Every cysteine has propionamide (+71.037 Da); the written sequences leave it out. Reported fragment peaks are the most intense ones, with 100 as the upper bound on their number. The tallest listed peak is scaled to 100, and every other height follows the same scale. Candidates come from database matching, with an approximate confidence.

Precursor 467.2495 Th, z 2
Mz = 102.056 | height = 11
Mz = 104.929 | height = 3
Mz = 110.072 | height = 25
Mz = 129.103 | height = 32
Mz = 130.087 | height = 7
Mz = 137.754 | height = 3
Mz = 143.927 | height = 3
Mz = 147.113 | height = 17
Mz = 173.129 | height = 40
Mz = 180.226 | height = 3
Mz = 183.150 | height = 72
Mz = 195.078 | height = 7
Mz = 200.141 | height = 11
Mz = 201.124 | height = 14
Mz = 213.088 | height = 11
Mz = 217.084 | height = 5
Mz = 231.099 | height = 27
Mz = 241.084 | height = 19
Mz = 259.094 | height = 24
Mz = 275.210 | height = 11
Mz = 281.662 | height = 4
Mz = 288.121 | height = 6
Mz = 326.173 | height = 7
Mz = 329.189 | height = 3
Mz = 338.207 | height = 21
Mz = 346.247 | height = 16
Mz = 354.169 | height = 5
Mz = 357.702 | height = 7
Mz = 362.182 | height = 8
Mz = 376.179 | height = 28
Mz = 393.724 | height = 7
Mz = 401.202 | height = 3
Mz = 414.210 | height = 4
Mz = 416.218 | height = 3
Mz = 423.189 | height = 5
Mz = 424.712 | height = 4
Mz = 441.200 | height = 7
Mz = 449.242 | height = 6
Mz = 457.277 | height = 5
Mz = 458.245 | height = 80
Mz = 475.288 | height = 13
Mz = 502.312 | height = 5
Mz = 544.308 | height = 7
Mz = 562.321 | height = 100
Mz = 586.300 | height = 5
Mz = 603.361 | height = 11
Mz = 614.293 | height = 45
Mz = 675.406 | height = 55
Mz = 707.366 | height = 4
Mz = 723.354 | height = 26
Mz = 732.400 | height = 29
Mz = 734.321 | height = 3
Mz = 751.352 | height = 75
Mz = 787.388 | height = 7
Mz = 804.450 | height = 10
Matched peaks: 147.11 [y1 +K], 275.21 [y2 +K], 346.25 [y3 +A], 475.29 [y4 +E], 562.32 [y5 +S], 281.66 [y5 2+], 675.41 [y6 +I], 338.21 [y6 2+], 804.45 [y7 +E], 259.09 [b2 +EE], 787.39 [b7], 129.10 [y1-H2O], 130.09 [y1-NH3], 457.28 [y4-H2O], 544.31 [y5-H2O], 393.72 [y7-H2O 2+], 241.08 [b2-H2O], 354.17 [b3-H2O], 441.20 [b4-H2O], 102.06 [a1], 231.10 [a2], 458.25 [parent-H2O 2+], 173.13 [internal IS-CO], 200.14 [internal AK], 201.12 [internal IS], 217.08 [internal SE], 288.12 [internal SEA], 401.20 [internal ISEA], 416.22 [internal SEAK]
Top hit: EEISEAKK
P(correct): 99%
Chemical formula: C39H68N10O16; Calculated monoisotopic mass: 932.4815 Da; Precursor mass error: +3.2 ppm; Explained intensity: 59%; Bonds covered: 7 of 7; Precursor neutral mass: 932.484 Da; Specificity: one end was not made by the enzyme; Residues the ladder does not order: none

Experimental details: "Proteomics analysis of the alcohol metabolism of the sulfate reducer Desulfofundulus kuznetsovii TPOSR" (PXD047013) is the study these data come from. The sample analysed here came from Desulfofundulus sp. TPOSR. The sample: strain: TPOSR (DSM 110707); genome: GCF_011393055.1; material: cells; treatment: lactate (20 mM) as electron donor; time: mid-exponential phase. The sample was digested using trypsin. Note that the data were acquired on Orbitrap Exploris 480 with HCD fragmentation.